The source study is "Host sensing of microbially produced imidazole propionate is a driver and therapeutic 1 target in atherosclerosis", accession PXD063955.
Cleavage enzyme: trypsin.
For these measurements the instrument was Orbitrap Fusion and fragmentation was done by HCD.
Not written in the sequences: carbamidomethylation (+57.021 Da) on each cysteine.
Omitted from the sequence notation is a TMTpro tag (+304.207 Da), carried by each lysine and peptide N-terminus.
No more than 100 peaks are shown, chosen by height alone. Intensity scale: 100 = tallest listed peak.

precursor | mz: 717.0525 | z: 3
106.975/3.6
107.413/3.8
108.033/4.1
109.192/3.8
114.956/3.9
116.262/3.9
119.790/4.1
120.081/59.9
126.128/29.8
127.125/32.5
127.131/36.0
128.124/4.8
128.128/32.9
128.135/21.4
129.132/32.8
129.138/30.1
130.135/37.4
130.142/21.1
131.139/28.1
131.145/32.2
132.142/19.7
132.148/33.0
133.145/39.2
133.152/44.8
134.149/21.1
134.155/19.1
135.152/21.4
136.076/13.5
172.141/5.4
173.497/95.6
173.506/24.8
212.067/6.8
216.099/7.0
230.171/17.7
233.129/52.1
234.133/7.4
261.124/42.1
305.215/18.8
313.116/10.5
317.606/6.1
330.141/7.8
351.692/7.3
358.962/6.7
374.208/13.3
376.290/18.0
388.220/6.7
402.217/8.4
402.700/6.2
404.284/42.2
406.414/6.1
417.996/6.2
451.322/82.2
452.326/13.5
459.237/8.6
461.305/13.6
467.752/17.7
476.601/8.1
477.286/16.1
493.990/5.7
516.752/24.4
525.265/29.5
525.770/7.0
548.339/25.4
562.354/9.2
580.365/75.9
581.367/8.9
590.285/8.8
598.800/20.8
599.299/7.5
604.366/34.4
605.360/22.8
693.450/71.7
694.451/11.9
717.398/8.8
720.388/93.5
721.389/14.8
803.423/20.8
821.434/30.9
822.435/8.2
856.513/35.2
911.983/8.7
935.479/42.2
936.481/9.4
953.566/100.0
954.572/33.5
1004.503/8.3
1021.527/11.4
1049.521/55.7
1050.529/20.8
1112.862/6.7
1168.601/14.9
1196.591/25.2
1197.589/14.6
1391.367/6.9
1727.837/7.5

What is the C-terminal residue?
The residue is lysine (K).

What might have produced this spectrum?
VGSGDTNNFPYLEK
ID confidence: 0.99
Lower-ranked matches: n/a

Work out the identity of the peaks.
120.08 (immonium F), 126.13 (reporter), 127.13 (reporter), 127.13 (reporter), 128.12 (reporter), 128.13 (reporter), 128.14 (reporter), 129.13 (reporter), 129.14 (reporter), 130.14 (reporter), 130.14 (reporter), 131.14 (reporter), 131.15 (reporter), 132.14 (reporter), 132.15 (reporter), 133.15 (reporter), 133.15 (reporter), 134.15 (reporter), 134.16 (reporter), 135.15 (reporter), 136.08 (immonium Y), 216.10 (int. TN), 233.13 (int. PY-CO), 234.13 (int. PY-CO M+1), 261.12 (int. PY), 305.22 (whole tag), 330.14 (int. TNN), 374.21 (int. PYL), 376.29 (a1+), 404.28 (b1+), 451.32 (y1+), 452.33 (y1+ M+1), 461.31 (b2+), 477.29 (y5++), 548.34 (b3+), 562.35 (y2-H2O+), 580.37 (y2+), 581.37 (y2+ M+1), 605.36 (b4+), 693.45 (y3+), 694.45 (y3+ M+1), 720.39 (b5+), 721.39 (b5+ M+1), 803.42 (b6-H2O+), 821.43 (b6+), 822.44 (b6+ M+1), 856.51 (y4+), 935.48 (b7+), 936.48 (b7+ M+1), 953.57 (y5+), 954.57 (y5+ M+1), 1021.53 (a8+), 1049.52 (b8+), 1050.53 (b8+ M+1), 1168.60 (a9+), 1196.59 (b9+), 1197.59 (b9+ M+1)